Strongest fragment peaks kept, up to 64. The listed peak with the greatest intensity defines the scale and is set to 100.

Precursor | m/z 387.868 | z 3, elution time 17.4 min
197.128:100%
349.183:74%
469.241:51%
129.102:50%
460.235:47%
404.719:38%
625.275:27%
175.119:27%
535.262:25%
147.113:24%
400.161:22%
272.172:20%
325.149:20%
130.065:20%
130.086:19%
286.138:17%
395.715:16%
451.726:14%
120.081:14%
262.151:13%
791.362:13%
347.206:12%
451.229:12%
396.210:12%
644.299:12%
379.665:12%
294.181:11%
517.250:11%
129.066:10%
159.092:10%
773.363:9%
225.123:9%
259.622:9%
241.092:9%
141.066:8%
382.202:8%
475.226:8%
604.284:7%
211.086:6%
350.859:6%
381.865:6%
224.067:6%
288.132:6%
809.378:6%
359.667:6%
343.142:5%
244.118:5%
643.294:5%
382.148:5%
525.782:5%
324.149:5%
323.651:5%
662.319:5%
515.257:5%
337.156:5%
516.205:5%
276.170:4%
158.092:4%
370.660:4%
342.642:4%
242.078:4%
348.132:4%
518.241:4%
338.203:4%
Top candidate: ELQ[Ammonia-loss]DRDKFK (75%)
Observed mass: 1160.582 Da
Ion assignments: imm(F) at 120.081, y1-H2O at 129.102, y1-NH3 at 130.086, y1 at 147.113, b2-H2O at 225.123, y2-H2O at 276.170, y2 at 294.181, y5-H2O++ at 338.203, y5++ at 347.206, b6++ at 370.660, precursor-H2O+++ at 381.865, precursor-H2O+++ iso1 at 382.202, y6-H2O++ at 395.715, y6-NH3++ at 396.210, y6++ at 404.719, y7-H2O++ at 451.229, y7-NH3++ at 451.726, y7++ at 460.235, internal DRDK at 515.257

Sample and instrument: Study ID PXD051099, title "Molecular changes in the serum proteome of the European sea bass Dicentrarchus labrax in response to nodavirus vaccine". The origin of the sample is Dicentrarchus labrax. Recorded for this sample: material: blood serum. Proteins were subjected to digestion with trypsin. Spectrometer: Orbitrap Exploris 480.